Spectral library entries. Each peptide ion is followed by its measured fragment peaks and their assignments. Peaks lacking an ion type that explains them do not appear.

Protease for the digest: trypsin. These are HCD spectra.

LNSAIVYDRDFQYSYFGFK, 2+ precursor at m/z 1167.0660
120.080 [23] (Imm-F); 129.101 [17] (y1-H2O); 130.086 [16] (y1-NH3); 136.075 [30] (Imm-Y); 147.112 [34] (y1);
228.134 [27] (b2); 294.181 [46] (y2); 315.164 [24] (b3); 351.202 [64] (y3); 368.192 [34] (b4-H2O);
386.203 [33] (b4); 498.270 [100] (y4); 729.332 [21] (y11^2+); 748.362 [28] (y6); 911.434 [33] (y7);
1158.557 [31] (precursor-NH3^2+); 1457.679 [33] (y11); 1585.757 [25] (b13); 1835.830 [40] (b15)
Assignment confidence: 99%

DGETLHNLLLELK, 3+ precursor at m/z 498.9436
102.054 [21] (Imm-E); 110.070 [15] (Imm-H); 129.101 [20] (y1-H2O); 130.085 [14] (y1-NH3); 145.059 [38] (a2);
147.112 [40] (y1); 155.044 [7] (b2-H2O); 173.055 [47] (b2); 187.070 [13] (internal-GE); 187.143 [23] (internal-TL-CO);
215.137 [7] (internal-TL); 227.177 [7] (internal-LL); 242.186 [9] (y2-H2O); 243.133 [22] (internal-LE); 251.149 [9] (internal-LH);
260.197 [96] (y2); 274.102 [7] (a3); 302.099 [16] (b3); 352.199 [10] (internal-TLH); 365.193 [11] (internal-LHN);
371.228 [29] (y3-H2O); 389.241 [29] (y3); 481.788 [10] (y8-NH3^2+); 490.301 [100] (y8^2+); 502.324 [93] (y4);
546.846 [23] (y9^2+); 588.848 [7] (y10-NH3^2+); 597.368 [48] (y10^2+); 615.408 [54] (y5); 652.885 [27] (y11-H2O^2+);
653.376 [18] (y11-NH3^2+); 661.890 [21] (y11^2+); 681.896 [8] (y12-NH3^2+); 728.489 [20] (y6); 749.325 [10] (b7-H2O);
767.341 [18] (b7); 842.534 [56] (y7); 862.414 [15] (b8-H2O); 880.417 [23] (b8); 979.592 [38] (y8)
Assignment confidence: 99%

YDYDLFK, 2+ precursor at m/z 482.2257
84.080 [6] (Imm-K-NH3); 86.096 [16] (Imm-L/I); 120.080 [11] (Imm-F); 129.102 [12] (y1-H2O); 130.086 [9] (y1-NH3);
136.075 [100] (Imm-Y); 147.112 [21] (y1); 201.123 [3] (internal-DL-CO); 229.117 [3] (internal-DL); 251.102 [19] (a2);
276.170 [4] (y2-H2O); 279.097 [18] (b2); 294.181 [23] (y2); 376.186 [2] (internal-DLF); 392.180 [7] (y6-NH3^2+);
394.124 [19] (internal-DYD); 407.265 [11] (y3); 505.269 [2] (y4-NH3); 507.210 [8] (internal-DYDL); 522.292 [9] (y4);
557.182 [3] (b4); 685.355 [30] (y5); 800.382 [39] (y6)
Assignment confidence: 99%

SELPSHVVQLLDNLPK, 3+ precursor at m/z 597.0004
110.070 [9] (Imm-H); 129.102 [13] (y1-H2O); 147.113 [12] (y1); 189.086 [56] (a2); 217.081 [100] (b2);
244.165 [45] (y2); 322.149 [17] (internal-PSH); 330.168 [14] (b3); 421.218 [20] (internal-PSHV); 586.318 [20] (y5);
638.380 [12] (y11^2+); 699.402 [31] (y6); 730.416 [47] (y13^2+); 786.958 [30] (y14^2+); 787.466 [38] (y14^2+ isotope);
812.477 [17] (y7); 1039.618 [38] (y9)
Assignment confidence: 99%

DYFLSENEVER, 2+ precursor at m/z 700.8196
120.080 [22] (Imm-F); 136.075 [30] (Imm-Y); 175.118 [15] (y1); 251.102 [56] (a2); 279.097 [57] (b2);
426.168 [20] (b3); 646.313 [14] (y5); 775.357 [10] (y6); 862.392 [100] (y7); 975.473 [49] (y8);
1122.549 [24] (y9)
Assignment confidence: 99%